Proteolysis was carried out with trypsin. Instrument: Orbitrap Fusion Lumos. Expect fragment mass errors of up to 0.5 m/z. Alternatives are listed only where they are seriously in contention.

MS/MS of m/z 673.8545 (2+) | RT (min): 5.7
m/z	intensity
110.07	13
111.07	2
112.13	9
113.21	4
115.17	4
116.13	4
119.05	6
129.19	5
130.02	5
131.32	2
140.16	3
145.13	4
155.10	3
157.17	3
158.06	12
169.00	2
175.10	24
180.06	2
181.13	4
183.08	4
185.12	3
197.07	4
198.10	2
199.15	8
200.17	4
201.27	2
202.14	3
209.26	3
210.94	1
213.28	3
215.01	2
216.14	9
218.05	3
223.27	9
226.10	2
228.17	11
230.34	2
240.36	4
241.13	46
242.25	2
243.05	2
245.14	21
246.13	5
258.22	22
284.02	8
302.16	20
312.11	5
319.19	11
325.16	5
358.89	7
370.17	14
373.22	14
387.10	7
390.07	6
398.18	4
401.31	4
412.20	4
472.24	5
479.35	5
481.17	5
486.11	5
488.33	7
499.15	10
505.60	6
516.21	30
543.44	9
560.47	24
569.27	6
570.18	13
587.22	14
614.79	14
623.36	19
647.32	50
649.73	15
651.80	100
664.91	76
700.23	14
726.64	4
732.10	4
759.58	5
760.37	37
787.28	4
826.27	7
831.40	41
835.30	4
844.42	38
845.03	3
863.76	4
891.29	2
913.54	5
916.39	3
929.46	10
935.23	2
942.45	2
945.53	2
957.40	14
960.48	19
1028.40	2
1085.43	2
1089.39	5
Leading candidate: TREEALSGLAGSR
Probability correct: 99%
Modifications: none | Calculated mass: 1345.6950 Da | Explained intensity: 60% | Cleavages seen: 12 of 12 | Observed mass: 1345.694 Da
Assigned peaks: 175.10 is y1; 319.19 is y3; 560.47 is y6; 647.32 is y7; 760.37 is y8; 831.40 is y9; 960.48 is y10; 623.36 is y12++; 258.22 is b2; 387.10 is b3; 516.21 is b4; 587.22 is b5; 700.23 is b6; 787.28 is b7; 844.42 is b8; 957.40 is b9; 1085.43 is b11; 543.44 is b11++; 157.17 is y1-H2O; 158.06 is y1-NH3; 245.14 is y2-NH3; 302.16 is y3-NH3; 373.22 is y4-NH3; 942.45 is y10-H2O; 241.13 is b2-NH3; 370.17 is b3-NH3; 499.15 is b4-NH3; 569.27 is b5-H2O; 570.18 is b5-NH3; 929.46 is a9; 664.91 is precursor-H2O++